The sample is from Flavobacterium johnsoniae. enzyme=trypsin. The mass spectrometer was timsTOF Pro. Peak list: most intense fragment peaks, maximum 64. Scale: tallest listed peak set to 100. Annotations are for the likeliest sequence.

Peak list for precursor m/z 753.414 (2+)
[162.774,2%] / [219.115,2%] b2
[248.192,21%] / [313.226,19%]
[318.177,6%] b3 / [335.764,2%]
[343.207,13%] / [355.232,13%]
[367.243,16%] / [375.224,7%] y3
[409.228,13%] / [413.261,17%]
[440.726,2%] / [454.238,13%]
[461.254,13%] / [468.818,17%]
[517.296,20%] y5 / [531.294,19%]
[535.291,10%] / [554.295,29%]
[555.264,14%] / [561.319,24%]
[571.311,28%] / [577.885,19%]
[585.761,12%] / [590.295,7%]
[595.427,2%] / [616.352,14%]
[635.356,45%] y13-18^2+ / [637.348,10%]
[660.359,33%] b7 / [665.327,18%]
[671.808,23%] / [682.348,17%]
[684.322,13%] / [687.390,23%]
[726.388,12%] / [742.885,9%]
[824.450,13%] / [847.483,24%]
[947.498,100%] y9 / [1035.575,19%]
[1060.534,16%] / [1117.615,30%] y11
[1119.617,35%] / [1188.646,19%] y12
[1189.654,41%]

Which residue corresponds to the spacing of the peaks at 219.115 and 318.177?
Observed 99.062, residue mass 99.068, matched to valine (V).

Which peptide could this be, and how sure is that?
FAVAGLTESLAAEVK, probability 0.99